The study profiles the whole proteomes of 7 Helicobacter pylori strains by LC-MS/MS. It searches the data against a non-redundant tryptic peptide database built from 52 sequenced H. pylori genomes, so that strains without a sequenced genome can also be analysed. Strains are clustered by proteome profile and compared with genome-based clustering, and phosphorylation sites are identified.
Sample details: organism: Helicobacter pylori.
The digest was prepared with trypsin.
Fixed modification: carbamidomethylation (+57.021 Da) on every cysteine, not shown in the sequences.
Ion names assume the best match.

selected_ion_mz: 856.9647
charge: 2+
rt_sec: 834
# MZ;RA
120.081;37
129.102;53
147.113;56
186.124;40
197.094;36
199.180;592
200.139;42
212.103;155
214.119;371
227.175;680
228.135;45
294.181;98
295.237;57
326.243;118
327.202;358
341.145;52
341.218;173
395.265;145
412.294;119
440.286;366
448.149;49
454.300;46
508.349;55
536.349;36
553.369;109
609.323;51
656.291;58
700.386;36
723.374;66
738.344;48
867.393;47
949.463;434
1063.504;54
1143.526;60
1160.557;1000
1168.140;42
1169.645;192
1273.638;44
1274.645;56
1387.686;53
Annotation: y1 +K = 147.113; y2 +F = 294.181; y5 +SVE = 609.323; y8 +PEN = 949.463; y9 +N = 1063.504; y10 +P = 1160.557; y11 +L = 1273.638; y12 +N = 1387.686; b2 +LI = 227.175; b3 +V = 326.243; b4 +N = 440.286; b5 +L = 553.369; y1-H2O = 129.102; y10-NH3 = 1143.526; b5-NH3 = 536.349; a2 = 199.180; a4 = 412.294; internal VN-CO = 186.124; internal NL-CO = 200.139; internal PN = 212.103; internal VN = 214.119; internal NL = 228.135; internal IVN = 327.202; internal NPE = 341.145; internal PENSVE = 656.291; immonium F = 120.081; y11 isotope = 1274.645
Call: LIVNLPNPENSVEFK - 99%
Mods: none
Molecular formula: C78H125N19O24
Monoisotopic mass: 1711.9145 Da
Intensity explained: 84%
Cleavages seen: 9 of 14
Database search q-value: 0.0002
Measured neutral mass: 1711.915 Da
Order taken from the database: P8-N10, S11-E13